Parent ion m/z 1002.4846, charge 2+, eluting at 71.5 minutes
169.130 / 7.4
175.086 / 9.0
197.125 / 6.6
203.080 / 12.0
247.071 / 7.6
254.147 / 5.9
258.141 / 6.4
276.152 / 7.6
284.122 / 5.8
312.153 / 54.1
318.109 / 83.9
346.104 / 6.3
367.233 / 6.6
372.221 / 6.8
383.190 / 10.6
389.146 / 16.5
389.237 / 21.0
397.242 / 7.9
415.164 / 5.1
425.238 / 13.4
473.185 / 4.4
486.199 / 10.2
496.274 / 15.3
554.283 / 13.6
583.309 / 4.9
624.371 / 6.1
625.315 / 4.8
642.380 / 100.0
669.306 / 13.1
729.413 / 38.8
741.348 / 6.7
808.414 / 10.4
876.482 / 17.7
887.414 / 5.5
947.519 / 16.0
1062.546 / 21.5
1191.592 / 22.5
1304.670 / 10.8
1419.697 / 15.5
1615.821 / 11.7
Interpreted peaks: 642.380 = y6; 318.109 = b3; 312.153 = PVD internal; 729.413 = y7; 1191.592 = y11; 1062.546 = y10; 389.237 = y3; 876.482 = y8; 389.146 = b4; 947.519 = y9; 1419.697 = y13; 496.274 = PGVLE internal; 554.283 = PVDLE internal; 425.238 = PVDL internal; 669.306 = PVDLED internal; 1615.821 = y15; 1304.670 = y12; 383.190 = DAPV internal; 808.414 = y15++; 486.199 = b5; 276.152 = y2; 367.233 = PGVL internal; 258.141 = y2-H2O; 624.371 = y6-H2O; 284.122 = DAP internal; 415.164 = MDAP internal; 473.185 = DLED internal
Sequence: AMDAPVDLEDAFSPGVLEK (confidence 0.99)
Mods: none; Protein: Major capsid protein (gp32, A9J7B7); Protein positions: 139-157; Specificity: one end was not made by the enzyme; Residues the ladder does not order: A1-D3, P14-V16, E18-K19

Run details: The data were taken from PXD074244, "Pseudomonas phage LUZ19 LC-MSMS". The sample was sourced from Pseudomonas phage LUZ19. Proteins were proteolysed with trypsin. Tandem mass spectra were obtained on impact II.